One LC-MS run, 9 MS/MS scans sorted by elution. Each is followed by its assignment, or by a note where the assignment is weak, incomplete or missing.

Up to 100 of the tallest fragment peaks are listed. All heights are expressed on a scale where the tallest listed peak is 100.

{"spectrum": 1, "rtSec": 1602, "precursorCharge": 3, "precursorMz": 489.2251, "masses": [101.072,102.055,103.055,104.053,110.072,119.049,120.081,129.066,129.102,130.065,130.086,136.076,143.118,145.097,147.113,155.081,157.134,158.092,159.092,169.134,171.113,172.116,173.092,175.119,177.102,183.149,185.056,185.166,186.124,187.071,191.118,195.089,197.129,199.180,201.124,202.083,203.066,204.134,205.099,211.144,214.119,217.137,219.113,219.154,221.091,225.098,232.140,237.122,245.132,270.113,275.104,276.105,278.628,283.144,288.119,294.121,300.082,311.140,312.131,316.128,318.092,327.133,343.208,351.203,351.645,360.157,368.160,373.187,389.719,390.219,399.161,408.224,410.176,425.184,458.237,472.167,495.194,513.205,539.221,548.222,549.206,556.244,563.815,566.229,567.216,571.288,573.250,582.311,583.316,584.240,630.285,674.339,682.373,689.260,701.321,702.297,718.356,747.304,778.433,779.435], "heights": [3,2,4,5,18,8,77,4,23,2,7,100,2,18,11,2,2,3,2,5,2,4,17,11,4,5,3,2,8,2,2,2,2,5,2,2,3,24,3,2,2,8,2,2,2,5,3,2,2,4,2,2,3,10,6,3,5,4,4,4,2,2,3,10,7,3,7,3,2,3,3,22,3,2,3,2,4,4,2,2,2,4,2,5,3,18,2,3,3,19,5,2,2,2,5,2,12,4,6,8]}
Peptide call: SSHSNAYFYGFGK with an M+1 precursor [99%]
Mods: none
Monoisotopic mass: 1463.6470 Da
Cleavages seen: 10 of 12
Source protein: CAAX prenyl protease (EmuJ_001023600, A0A068YDB6)
Labelled peaks: {"110.072": "immonium H", "120.081": "immonium F", "129.102": "y1-H2O", "130.086": "y1-NH3", "136.076": "immonium Y", "147.113": "y1", "177.102": "int GF-CO", "186.124": "y2-H2O", "202.083": "int SN", "204.134": "y2", "205.099": "int GF", "221.091": "int YG", "225.098": "int SH", "283.144": "int YF-CO", "294.121": "b3-H2O", "311.140": "int YF", "312.131": "b3", "351.203": "y3", "368.160": "int FYG", "399.161": "b4", "408.224": "y4", "410.176": "int HSNA", "425.184": "int YGFG", "495.194": "b5-H2O", "513.205": "b5", "556.244": "a6", "566.229": "b6-H2O", "567.216": "b6-NH3", "571.288": "y5", "584.240": "b6", "718.356": "y6", "747.304": "b7"}

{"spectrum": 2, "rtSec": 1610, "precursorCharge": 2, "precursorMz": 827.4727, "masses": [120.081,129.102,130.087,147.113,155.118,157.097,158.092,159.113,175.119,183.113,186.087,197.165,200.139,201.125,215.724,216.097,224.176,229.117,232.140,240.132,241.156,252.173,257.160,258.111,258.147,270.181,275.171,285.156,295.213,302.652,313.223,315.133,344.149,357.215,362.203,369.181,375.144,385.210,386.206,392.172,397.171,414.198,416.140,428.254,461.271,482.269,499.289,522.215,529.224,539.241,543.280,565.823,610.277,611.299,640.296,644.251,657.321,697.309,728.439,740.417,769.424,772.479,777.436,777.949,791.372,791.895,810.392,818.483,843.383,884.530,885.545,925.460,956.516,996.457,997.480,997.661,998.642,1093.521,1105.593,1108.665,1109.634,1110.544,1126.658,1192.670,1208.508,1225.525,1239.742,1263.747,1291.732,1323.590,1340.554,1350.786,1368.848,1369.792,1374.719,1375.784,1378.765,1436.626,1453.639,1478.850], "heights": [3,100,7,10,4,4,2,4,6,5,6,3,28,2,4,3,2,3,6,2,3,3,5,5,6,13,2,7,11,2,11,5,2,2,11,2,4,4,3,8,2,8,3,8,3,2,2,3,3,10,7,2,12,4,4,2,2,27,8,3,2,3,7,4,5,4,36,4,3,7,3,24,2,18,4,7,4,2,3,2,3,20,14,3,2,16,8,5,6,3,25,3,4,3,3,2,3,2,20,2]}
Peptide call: VGQEIEIRPGLVSQK with an M+1 precursor [99%]
Mods: none
Monoisotopic mass: 1651.9257 Da
Cleavages seen: 10 of 14
Source protein: protein-synthesizing GTPase (EmuJ_000490900, A0A068XYW2)
Labelled peaks: {"129.102": "a2", "130.087": "y1-NH3", "147.113": "y1", "157.097": "b2", "257.160": "a3", "258.147": "y2-NH3", "270.181": "int GLV", "275.171": "y2", "285.156": "b3", "357.215": "int GLVS", "362.203": "y3", "386.206": "a4", "397.171": "b4-NH3", "414.198": "b4", "461.271": "y4", "740.417": "y13-NH3^2+", "777.436": "y14^2+", "884.530": "y8", "1109.634": "y10-NH3", "1126.658": "y10", "1192.670": "b11", "1239.742": "y11", "1263.747": "a12", "1291.732": "b12", "1350.786": "y12-H2O", "1378.765": "b13"}

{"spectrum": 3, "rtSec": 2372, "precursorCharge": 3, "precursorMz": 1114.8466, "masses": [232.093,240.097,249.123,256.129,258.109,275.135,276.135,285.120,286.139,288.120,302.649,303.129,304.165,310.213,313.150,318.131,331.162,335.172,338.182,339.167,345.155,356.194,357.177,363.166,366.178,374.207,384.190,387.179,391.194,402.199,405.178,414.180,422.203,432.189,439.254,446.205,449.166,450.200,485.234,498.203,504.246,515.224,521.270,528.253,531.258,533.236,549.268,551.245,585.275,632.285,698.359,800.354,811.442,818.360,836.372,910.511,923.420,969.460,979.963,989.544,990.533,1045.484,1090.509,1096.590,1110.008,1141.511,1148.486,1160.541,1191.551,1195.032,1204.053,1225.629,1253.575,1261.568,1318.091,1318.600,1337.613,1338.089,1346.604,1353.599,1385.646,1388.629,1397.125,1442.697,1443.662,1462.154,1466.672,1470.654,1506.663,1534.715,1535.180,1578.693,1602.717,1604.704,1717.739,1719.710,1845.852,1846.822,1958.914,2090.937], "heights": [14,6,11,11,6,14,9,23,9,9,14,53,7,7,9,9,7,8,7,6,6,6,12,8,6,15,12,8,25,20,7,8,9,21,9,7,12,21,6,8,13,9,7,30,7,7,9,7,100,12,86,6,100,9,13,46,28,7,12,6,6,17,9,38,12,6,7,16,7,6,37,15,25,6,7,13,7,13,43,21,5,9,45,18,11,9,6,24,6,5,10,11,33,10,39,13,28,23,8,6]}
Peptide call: VSSGAFTGEVSTEMIKDC[+57.0215]GC[+57.0215]EWVILGHSER with an M+1 precursor [99%]
Mods: carbamidomethylation on C18 and carbamidomethylation on C20
Monoisotopic mass: 3340.5162 Da
Cleavages seen: 26 of 29
Source protein: Triosephosphate isomerase (EmuJ_000416400, A0A068XX27)
Labelled peaks: {"232.093": "int SSG", "249.123": "int FT", "256.129": "b3-H2O", "276.135": "int GAF", "286.139": "int GEV", "288.120": "int TGE", "303.129": "int SSGA", "304.165": "y2", "313.150": "b4-H2O", "318.131": "int STE", "331.162": "b4", "363.166": "int SGAF", "384.190": "b5-H2O", "391.194": "y3", "402.199": "b5", "521.270": "a6", "528.253": "y4", "531.258": "b6-H2O", "549.268": "b6", "585.275": "y5", "698.359": "y6", "811.442": "y7", "818.360": "b9-H2O", "836.372": "b9", "910.511": "y8", "923.420": "y15^2+", "979.963": "y16^2+", "1045.484": "y17^2+", "1096.590": "y9", "1110.008": "y18^2+", "1160.541": "y19^2+", "1195.032": "y20-H2O^2+", "1204.053": "y20^2+", "1225.629": "y10", "1253.575": "y21^2+", "1318.091": "y22^2+", "1318.600": "y22^2+ isotope", "1337.613": "y23-H2O^2+", "1338.089": "y23-NH3^2+", "1346.604": "y23^2+", "1385.646": "y11", "1388.629": "y24-NH3^2+", "1397.125": "y24^2+", "1442.697": "y12", "1462.154": "y25-NH3^2+", "1470.654": "y25^2+", "1534.715": "y27^2+", "1602.717": "y13", "1717.739": "y14", "1845.852": "y15", "1958.914": "y16"}

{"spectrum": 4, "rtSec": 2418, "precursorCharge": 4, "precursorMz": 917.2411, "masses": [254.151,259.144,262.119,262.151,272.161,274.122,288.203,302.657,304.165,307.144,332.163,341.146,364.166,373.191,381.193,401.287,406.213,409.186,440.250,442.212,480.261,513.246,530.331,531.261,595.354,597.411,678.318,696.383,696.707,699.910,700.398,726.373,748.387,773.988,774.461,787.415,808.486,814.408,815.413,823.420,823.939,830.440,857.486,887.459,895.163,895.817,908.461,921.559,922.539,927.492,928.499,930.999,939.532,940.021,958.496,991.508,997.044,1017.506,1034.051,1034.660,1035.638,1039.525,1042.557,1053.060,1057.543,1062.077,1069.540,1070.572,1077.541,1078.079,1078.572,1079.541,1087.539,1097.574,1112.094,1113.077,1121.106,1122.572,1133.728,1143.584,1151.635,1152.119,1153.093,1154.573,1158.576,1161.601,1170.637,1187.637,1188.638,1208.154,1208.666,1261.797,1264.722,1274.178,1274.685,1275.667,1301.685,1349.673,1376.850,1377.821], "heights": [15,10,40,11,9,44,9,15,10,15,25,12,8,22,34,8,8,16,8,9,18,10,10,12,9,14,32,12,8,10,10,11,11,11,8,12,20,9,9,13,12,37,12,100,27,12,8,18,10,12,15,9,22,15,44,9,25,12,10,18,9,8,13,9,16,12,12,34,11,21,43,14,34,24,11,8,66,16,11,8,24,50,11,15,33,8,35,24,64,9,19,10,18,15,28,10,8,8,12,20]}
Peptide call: LLITRPELNVDLKDQEGSTALSIAEAGGNEEIIR with an M+1 precursor [90%]
Mods: none
Monoisotopic mass: 3663.9319 Da
Cleavages seen: 13 of 33
Labelled peaks: {"254.151": "int ALS-H2O", "272.161": "int ALS", "288.203": "y2", "401.287": "y3", "530.331": "y4", "597.411": "b5", "830.440": "y7", "887.459": "y8", "930.999": "b16-NH3^2+", "939.532": "b16^2+", "958.496": "y9", "1053.060": "b19-H2O^2+", "1062.077": "b19^2+", "1069.540": "y10-H2O", "1087.539": "y10", "1158.576": "y11", "1188.638": "b22-H2O^2+", "1264.722": "b11", "1377.821": "b12"}

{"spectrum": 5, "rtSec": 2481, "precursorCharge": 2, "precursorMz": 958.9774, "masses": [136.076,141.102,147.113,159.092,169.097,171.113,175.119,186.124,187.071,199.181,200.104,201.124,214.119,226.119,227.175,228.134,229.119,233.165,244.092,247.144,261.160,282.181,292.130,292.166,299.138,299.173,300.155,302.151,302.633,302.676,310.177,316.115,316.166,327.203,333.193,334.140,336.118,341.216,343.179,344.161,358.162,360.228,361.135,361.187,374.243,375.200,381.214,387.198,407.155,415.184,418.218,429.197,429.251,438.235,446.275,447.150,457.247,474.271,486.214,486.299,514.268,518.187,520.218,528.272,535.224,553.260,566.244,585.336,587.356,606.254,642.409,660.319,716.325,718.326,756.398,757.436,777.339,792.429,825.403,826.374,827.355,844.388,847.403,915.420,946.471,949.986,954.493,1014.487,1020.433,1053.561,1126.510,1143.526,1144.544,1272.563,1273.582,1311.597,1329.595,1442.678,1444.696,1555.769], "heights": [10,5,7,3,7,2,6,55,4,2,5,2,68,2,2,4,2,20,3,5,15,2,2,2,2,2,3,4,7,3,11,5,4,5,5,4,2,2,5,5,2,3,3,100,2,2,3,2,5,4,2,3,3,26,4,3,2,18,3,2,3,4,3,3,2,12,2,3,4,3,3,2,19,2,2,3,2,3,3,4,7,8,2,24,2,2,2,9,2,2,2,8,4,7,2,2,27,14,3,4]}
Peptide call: NVFILGEEVAQYDGAYK with an M+1 precursor [99%]
Mods: none
Monoisotopic mass: 1914.9363 Da
Cleavages seen: 15 of 16
Source protein: Pyruvate dehydrogenase E1 component subunit beta (EmuJ_000956200, A0A068YHS6)
Labelled peaks: {"136.076": "immonium Y", "147.113": "y1", "171.113": "int LG", "186.124": "a2", "187.071": "int GE", "199.181": "int IL-CO", "200.104": "int AQ", "201.124": "int EV-CO", "214.119": "b2", "227.175": "int IL", "229.119": "int EV", "233.165": "int FI-CO", "244.092": "int DGA", "247.144": "int VF", "261.160": "int FI", "292.130": "int QY", "292.166": "y2-H2O", "299.173": "int VAQ", "300.155": "int LGE", "310.177": "y2", "316.115": "int GEE", "333.193": "a3", "336.118": "int YDG", "343.179": "b3-H2O", "344.161": "b3-NH3", "358.162": "int EEV", "360.228": "int VFI", "361.187": "b3", "374.243": "int FIL", "381.214": "y3", "407.155": "int QYD", "415.184": "int GEEV", "429.197": "int LGEE", "438.235": "y4", "446.275": "a4", "457.247": "b4-NH3", "474.271": "b4", "553.260": "y5", "587.356": "b5", "716.325": "y6", "756.398": "b7-NH3", "826.374": "y7-H2O", "827.355": "y7-NH3", "844.388": "y7", "915.420": "y8", "1014.487": "y9", "1126.510": "y10-NH3", "1143.526": "y10", "1272.563": "y11", "1311.597": "y12-H2O", "1329.595": "y12", "1442.678": "y13", "1555.769": "y14"}

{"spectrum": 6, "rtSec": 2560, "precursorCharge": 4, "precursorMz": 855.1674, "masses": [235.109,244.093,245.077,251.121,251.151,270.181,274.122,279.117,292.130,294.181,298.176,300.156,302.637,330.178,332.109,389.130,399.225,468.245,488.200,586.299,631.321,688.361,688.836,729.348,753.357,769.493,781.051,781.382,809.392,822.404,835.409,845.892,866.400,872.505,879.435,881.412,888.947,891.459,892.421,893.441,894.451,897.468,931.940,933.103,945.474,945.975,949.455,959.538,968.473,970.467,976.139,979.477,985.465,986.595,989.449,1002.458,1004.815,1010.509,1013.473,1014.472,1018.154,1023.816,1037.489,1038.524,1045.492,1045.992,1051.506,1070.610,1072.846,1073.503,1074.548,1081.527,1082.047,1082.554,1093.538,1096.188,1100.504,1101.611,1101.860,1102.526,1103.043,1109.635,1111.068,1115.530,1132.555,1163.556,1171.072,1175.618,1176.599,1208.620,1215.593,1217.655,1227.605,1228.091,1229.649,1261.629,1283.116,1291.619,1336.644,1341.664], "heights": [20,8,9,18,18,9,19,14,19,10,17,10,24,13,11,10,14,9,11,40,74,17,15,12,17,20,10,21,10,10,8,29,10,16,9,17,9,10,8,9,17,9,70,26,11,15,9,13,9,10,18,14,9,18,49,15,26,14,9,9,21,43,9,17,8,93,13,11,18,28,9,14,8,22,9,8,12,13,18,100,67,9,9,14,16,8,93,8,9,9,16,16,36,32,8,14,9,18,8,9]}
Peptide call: ISFGSEDVQLHILDTAGQEDYAGIRDTFYR with an M+1 precursor [98%]
Mods: none
Monoisotopic mass: 3415.6321 Da
Cleavages seen: 19 of 29
Source protein: Ral protein (ral, Q70J55)
Labelled peaks: {"235.109": "int SF", "245.077": "int ED", "251.151": "int LH", "292.130": "int SFG", "330.178": "b3-H2O", "332.109": "int SED", "389.130": "int GSED", "586.299": "y4", "631.321": "y10^2+", "688.836": "y11^2+", "753.357": "y12^2+", "781.051": "y20^3+", "781.382": "y20^3+ isotope", "845.892": "y14^2+", "881.412": "y15^2+", "894.451": "y23^3+", "931.940": "y16^2+", "989.449": "y17^2+", "1004.815": "y26^3+", "1010.509": "y8-NH3", "1023.816": "y27^3+", "1037.489": "y18-NH3^2+", "1045.992": "y18^2+", "1072.846": "y28^3+", "1081.527": "b29^3+", "1093.538": "y19-H2O^2+", "1101.860": "y29^3+", "1102.526": "y19^2+", "1171.072": "y20^2+", "1227.605": "y21^2+", "1261.629": "y10", "1283.116": "y22-NH3^2+", "1291.619": "y22^2+"}

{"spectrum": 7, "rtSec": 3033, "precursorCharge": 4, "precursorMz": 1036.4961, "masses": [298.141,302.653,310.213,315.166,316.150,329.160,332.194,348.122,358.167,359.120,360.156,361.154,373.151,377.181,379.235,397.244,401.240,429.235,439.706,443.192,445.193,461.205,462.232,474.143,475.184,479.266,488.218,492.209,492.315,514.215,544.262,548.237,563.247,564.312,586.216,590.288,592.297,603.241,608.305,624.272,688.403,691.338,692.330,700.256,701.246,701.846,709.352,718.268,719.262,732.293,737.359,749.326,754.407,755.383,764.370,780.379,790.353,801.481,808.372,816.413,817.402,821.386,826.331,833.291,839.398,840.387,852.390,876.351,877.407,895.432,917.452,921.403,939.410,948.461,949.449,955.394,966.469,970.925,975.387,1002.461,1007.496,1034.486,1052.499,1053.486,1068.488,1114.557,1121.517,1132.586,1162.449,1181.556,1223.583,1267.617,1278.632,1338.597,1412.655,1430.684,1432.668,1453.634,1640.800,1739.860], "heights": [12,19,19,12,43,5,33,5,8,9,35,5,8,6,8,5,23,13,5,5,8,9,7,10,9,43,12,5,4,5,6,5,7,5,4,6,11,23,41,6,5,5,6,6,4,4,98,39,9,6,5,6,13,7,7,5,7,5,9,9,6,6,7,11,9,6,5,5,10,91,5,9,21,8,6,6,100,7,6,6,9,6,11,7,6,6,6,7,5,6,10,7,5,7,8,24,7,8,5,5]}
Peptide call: LSDIYSEMISKYP[+15.9949]IVSIEDPFDQDDWAAWTEFNAK with an M+3 precursor [45%] or LSDIYSEMISKYPIVSIEDP[+15.9949]FDQDDWAAWTEFNAK with an M+3 precursor [45%]
These differ only in where the modification sits.
Source protein: Enolase (EmuJ_000514200, A0A068Y6F2)
Labelled peaks for the first candidate: {"298.141": "b3-H2O", "315.166": "y3-NH3", "316.150": "b3", "329.160": "int WAA", "332.194": "y3", "348.122": "int SEM", "359.120": "int DQD", "360.156": "int DPF", "373.151": "int DWA", "401.240": "a4", "429.235": "b4", "439.706": "y7-NH3^2+", "445.193": "int SIED", "461.205": "int SEMI", "462.232": "y4-NH3", "474.143": "int DQDD", "475.184": "int DPFD", "479.266": "y4", "492.209": "int TEFN", "590.288": "y5-H2O", "592.297": "b5", "603.241": "int PFDQD", "608.305": "y5", "691.338": "y6-H2O", "692.330": "y6-NH3", "709.352": "y6", "718.268": "int PFDQDD", "780.379": "a7", "790.353": "b7-H2O", "808.372": "b7", "895.432": "y7", "921.403": "b8-H2O", "939.410": "b8", "948.461": "y8-H2O", "949.449": "y8-NH3", "966.469": "y8", "970.925": "y16^2+", "1034.486": "b9-H2O", "1052.499": "b9", "1121.517": "b10-H2O", "1223.583": "y10", "1267.617": "b11", "1338.597": "y11", "1430.684": "b12", "1453.634": "y12"}

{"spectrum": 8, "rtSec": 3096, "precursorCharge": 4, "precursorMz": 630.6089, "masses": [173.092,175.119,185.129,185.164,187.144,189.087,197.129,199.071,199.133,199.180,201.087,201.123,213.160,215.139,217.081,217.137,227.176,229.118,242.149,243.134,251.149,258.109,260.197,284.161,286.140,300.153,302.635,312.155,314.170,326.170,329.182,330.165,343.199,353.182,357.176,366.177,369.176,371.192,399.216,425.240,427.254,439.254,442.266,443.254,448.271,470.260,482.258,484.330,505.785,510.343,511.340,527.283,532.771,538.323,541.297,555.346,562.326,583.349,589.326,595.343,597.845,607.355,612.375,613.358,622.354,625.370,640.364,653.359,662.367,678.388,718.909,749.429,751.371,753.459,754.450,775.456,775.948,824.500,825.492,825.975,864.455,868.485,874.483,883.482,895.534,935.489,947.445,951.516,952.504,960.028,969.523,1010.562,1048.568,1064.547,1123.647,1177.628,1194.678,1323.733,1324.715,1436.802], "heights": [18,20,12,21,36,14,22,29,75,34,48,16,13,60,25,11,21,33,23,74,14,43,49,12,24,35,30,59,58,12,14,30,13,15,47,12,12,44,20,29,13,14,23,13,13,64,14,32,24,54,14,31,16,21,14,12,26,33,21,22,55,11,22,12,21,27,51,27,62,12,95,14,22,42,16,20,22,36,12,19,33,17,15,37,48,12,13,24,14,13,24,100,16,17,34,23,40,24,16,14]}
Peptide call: LGAEVLGIDTLLEAIDAAKDHLIK with an M+1 precursor [99%]
Mods: none
Monoisotopic mass: 2517.4054 Da
Cleavages seen: 19 of 23
Source protein: Ubiquinone biosynthesis O-methyltransferase, mitochondrial (EmuJ_001016800, A0A068YGK8)
Labelled peaks: {"173.092": "int AE-CO", "185.129": "int AI", "185.164": "int VL-CO", "187.144": "y3^2+", "189.087": "int DT-CO", "197.129": "int TL-H2O", "199.071": "int DT-H2O", "199.180": "int LL-CO", "201.087": "int AE", "201.123": "int EV-CO", "213.160": "int VL", "215.139": "int TL", "217.081": "int DT", "227.176": "int LL", "229.118": "int EV", "242.149": "b3", "243.134": "int LE", "251.149": "int HL", "258.109": "int GAE", "260.197": "y2", "286.140": "int GID", "300.153": "int AEV", "312.155": "int IDT-H2O", "314.170": "int LEA", "330.165": "int IDT", "343.199": "a4", "353.182": "b4-H2O", "357.176": "int GAEV", "366.177": "int DHL", "371.192": "b4", "427.254": "int LLEA", "442.266": "a5", "448.271": "y8^2+", "470.260": "b5", "505.785": "y9^2+", "510.343": "y4", "555.346": "a6", "562.326": "y10^2+", "583.349": "b6", "589.326": "y16^3+", "597.845": "y11^2+", "607.355": "y5-H2O", "612.375": "a7", "622.354": "b7-H2O", "625.370": "y5", "640.364": "b7", "653.359": "y12-H2O^2+", "662.367": "y12^2+", "718.909": "y13^2+", "753.459": "b8", "775.456": "y14^2+", "824.500": "y7", "825.975": "y15^2+", "868.485": "b9", "874.483": "y16-H2O^2+", "883.482": "y16^2+", "895.534": "y8", "951.516": "b10-H2O", "960.028": "y18-NH3^2+", "969.523": "b10", "1010.562": "y9", "1123.647": "y10", "1194.678": "y11", "1323.733": "y12", "1436.802": "y13"}

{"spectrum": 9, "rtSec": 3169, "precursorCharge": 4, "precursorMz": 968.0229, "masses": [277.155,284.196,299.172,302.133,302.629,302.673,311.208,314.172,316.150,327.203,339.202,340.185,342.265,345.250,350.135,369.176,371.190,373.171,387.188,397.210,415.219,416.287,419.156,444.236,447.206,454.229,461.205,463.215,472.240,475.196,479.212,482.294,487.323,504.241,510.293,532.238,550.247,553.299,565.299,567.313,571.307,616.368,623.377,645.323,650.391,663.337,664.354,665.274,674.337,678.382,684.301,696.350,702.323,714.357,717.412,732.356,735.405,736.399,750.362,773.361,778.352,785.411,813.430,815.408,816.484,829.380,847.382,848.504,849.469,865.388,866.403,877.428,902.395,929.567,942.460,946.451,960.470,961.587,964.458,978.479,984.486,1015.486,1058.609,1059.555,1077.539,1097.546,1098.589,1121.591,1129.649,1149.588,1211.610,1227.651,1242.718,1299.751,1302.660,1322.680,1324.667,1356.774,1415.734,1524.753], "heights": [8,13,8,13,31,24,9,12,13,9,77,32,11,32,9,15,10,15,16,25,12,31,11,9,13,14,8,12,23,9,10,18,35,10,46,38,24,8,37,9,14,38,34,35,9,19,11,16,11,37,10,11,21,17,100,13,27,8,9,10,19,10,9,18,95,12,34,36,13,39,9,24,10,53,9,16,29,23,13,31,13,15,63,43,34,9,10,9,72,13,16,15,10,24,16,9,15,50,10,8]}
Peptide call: SIADYLSDIVPQLPEIGIIC[+57.0215]GSGLGGLAELVTEAAVVK with an M+1 precursor [99%]
Mods: carbamidomethylation on C20
Monoisotopic mass: 3867.0591 Da
Cleavages seen: 21 of 37
Source protein: Purine nucleoside phosphorylase (A0A068Y2F6)
Labelled peaks: {"277.155": "int YL", "284.196": "int IGI", "299.172": "int GGLA", "302.133": "int TEA", "314.172": "int LAE", "316.150": "int LSD", "339.202": "int PQL", "340.185": "int LPE", "345.250": "y3", "350.135": "int ADY", "369.176": "b4-H2O", "371.190": "int GLAE", "373.171": "int TEAA", "387.188": "b4", "397.210": "int PEIG", "415.219": "int SDIV", "416.287": "y4", "463.215": "int IADY", "479.212": "int DYLS", "487.323": "y5", "510.293": "int PEIGI", "532.238": "b5-H2O", "550.247": "b5", "565.299": "int PQLPE", "616.368": "y6", "623.377": "int PEIGII", "645.323": "b6-H2O", "663.337": "b6", "678.382": "int PQLPEI", "717.412": "y7", "732.356": "b7-H2O", "750.362": "b7", "816.484": "y8", "847.382": "b8-H2O", "865.388": "b8", "929.567": "y9", "960.470": "b9-H2O", "978.479": "b9", "1058.609": "y10", "1077.539": "b10", "1129.649": "y11", "1242.718": "y12", "1299.751": "y13", "1302.660": "b12", "1356.774": "y14", "1415.734": "b13"}

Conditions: The origin of the sample is Echinococcus multilocularis. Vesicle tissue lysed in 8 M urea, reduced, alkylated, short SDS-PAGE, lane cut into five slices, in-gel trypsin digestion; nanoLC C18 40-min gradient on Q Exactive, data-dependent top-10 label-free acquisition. Sample conditions: material: metacestode vesicle tissue; method: nanoLC C18, Q Exactive, data-dependent label-free. The proteins were cleaved with trypsin. Acquired with HCD fragmentation.